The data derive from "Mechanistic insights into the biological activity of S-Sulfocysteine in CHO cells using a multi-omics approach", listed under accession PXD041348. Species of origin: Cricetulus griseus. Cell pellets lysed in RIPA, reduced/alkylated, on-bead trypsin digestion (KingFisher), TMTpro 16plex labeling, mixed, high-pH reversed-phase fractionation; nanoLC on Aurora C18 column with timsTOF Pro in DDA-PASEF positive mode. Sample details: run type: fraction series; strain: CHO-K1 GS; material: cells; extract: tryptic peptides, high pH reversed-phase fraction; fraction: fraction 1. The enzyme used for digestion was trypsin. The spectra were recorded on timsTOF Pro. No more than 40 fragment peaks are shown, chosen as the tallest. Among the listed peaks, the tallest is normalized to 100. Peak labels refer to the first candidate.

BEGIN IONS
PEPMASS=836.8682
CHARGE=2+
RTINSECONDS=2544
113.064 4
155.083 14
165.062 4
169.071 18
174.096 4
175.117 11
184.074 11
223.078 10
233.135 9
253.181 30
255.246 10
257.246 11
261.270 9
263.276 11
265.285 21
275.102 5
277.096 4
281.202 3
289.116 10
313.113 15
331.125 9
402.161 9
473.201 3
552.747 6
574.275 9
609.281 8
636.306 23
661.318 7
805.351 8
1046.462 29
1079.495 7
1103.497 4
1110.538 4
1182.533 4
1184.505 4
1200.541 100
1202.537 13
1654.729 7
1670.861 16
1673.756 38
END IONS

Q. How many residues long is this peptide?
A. 19 residues.

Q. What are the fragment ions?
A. 155.083 [int. PG]; 175.117 [y1]; 289.116 [int. GSGS]; 313.113 [b4-H2O]; 331.125 [b4]; 402.161 [b5]; 473.201 [b6]; 574.275 [y5]; 636.306 [y14++]; 661.318 [y6]; 805.351 [y8]; 1046.462 [y11]; 1103.497 [y12]; 1182.533 [y13-H2O]; 1200.541 [y13]

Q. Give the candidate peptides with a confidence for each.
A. (ac)-SGSGAAPGPGSGSSPAAC(cam)R
Confidence: 99%
Not ruled out: n/a

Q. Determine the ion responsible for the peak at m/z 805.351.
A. m/z 805.351 is identified as y8, representing the last 8 residues (GSSPAACR), charge 1+.

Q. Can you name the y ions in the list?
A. y1, y5, y6, y8, y11, y12, y13 and y14.

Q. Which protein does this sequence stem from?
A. DENN domain containing 5B (A0A8C2LXI8), residues 2 to 20.